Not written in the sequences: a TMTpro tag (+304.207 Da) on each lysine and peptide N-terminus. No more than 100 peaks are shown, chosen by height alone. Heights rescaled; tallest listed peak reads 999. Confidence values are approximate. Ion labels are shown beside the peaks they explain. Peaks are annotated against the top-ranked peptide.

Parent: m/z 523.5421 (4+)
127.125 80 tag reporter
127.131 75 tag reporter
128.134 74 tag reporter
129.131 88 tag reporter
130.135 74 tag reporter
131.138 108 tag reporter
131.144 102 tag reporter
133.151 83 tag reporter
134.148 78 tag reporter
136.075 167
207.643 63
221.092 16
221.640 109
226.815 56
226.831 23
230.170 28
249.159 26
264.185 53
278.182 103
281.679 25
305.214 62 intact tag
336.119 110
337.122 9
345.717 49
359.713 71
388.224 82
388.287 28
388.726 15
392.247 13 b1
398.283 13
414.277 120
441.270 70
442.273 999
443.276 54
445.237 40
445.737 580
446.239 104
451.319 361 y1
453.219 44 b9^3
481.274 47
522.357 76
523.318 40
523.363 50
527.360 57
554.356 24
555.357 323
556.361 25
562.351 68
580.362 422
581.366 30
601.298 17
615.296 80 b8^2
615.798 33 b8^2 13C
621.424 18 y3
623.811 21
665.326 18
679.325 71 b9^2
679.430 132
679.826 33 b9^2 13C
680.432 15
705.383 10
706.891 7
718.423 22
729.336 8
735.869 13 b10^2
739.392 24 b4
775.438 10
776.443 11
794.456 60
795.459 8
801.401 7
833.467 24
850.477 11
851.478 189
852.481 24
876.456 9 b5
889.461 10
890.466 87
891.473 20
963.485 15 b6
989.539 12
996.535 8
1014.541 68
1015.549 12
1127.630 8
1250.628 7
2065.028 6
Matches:
* SFAEHSHEQLVAK (prob. 90%)
Modified residues: only the fixed ones
Molecular formula: C81[13C]14H149N21[15N]4O27
Theoretical neutral mass: 2090.1406 Da
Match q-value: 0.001
Precursor neutral mass: 2090.139 Da
Stretches of unproven order: F2-E4, H7-E8, V11-A12
Apparently also in the isolation window: HIYGDVEK/3 at m/z 523.63, with b2 555.357 | y2 580.362 | y3 679.430 | b3 718.423 | b4 775.438 | y4 794.456 | y5 851.478 | b5 890.466 | b6 989.539 | y6 1014.541 | y7 1127.630

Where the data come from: The peptides come from proteins digested with trypsin. Data acquired on Orbitrap Fusion Lumos.